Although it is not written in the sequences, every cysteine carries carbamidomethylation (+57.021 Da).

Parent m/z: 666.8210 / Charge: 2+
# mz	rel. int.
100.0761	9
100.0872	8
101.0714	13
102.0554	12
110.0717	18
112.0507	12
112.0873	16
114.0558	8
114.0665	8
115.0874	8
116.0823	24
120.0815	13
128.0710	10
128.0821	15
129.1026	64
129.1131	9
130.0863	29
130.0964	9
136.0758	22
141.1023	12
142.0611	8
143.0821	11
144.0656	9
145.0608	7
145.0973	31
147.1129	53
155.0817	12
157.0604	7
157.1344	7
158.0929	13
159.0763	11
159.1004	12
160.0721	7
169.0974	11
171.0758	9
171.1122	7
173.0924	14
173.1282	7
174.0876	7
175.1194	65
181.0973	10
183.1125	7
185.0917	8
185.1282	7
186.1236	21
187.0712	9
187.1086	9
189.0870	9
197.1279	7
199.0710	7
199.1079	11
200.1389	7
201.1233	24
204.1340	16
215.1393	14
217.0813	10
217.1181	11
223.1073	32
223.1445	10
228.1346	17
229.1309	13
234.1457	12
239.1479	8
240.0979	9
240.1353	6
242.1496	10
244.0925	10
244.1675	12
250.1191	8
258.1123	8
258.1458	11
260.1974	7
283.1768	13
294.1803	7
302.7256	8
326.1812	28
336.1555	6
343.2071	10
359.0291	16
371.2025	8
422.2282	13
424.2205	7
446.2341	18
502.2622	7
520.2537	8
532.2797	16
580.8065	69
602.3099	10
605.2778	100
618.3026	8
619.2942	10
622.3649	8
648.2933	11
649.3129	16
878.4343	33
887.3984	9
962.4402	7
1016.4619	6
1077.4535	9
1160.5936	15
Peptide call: VRDQWSDEAAR, probability 90%
Modifications: none
Chemical formula: C55H85N19O20
Explained intensity: 15%
Cleavages seen: 5 of 10
From protein: Large ribosomal subunit protein mL51 (mrpl-51, Q22438)
Position in protein: 75-85
Taxon: Caenorhabditis elegans
Measured neutral mass: 1331.627 Da
Order not fixed by the main ion series: V1-R2, Q4-W5, S6-D7, E8-A10
Interpreted peaks: 101.0714: immonium Q; 102.0554: immonium E; 112.0873: immonium R-NH3; 129.1131: immonium R; 158.0929: y1-NH3; 175.1194: y1; 229.1309: y2-NH3; 239.1479: b2-NH3; 343.2071: a3; 371.2025: b3; 446.2341: y4; 648.2933: y6; 887.3984: b7; 962.4402: y8; 1077.4535: y9

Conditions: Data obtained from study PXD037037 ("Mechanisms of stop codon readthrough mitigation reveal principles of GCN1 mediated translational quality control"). Species in the dataset: Caenorhabditis elegans and Homo sapiens. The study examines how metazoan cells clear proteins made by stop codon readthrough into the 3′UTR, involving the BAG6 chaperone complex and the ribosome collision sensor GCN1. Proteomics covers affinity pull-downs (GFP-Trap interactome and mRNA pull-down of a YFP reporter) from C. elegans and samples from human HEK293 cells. Proteins were cut into peptides with trypsin. MS2 spectra: HCD, acquired on Q Exactive HF.